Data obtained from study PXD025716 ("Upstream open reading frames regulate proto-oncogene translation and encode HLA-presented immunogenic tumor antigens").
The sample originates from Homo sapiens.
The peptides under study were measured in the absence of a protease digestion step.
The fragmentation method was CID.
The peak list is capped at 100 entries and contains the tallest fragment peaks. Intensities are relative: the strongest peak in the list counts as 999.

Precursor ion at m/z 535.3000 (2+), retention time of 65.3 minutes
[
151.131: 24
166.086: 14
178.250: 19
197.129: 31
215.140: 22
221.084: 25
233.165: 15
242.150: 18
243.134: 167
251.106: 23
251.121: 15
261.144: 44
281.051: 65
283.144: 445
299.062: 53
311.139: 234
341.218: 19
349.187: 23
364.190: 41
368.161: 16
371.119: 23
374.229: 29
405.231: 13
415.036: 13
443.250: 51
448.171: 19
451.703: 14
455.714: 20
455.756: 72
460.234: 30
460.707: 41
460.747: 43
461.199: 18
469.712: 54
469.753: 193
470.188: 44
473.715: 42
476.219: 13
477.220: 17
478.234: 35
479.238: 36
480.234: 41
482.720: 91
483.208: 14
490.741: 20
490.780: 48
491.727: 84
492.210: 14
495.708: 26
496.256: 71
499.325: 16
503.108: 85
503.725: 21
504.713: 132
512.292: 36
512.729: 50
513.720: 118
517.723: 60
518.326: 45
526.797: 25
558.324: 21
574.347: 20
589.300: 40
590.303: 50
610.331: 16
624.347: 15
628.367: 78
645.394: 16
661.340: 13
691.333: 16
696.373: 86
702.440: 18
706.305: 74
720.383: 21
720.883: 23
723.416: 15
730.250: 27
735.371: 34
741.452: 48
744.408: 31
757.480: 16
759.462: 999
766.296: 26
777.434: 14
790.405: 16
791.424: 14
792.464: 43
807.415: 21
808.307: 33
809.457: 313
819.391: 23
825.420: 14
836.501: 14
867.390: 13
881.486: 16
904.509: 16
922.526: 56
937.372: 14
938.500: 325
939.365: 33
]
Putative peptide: FYGKSLLEL (prob. 99%)
Modifications: none | Monoisotopic mass: 1068.5855 Da | Mass error: -0.1 ppm | Backbone bonds with an ion: 7 of 8 | Neutral mass: 1068.585 Da | Order not shown by the fragments: S5-L6
Labelled peaks:
  243.134 y2-H2O
  261.144 y2
  283.144 a2
  311.139 b2
  349.187 int. YGK
  368.161 b3
  374.229 y3
  405.231 b7(2+)
  443.250 int. SLLE
  460.747 b8-H2O(2+)
  469.753 b8(2+)
  496.256 b4
  574.347 y5
  696.373 b6
  702.440 y6
  741.452 y7-H2O
  759.462 y7
  809.457 b7
  904.509 y8-H2O
  922.526 y8
  938.500 b8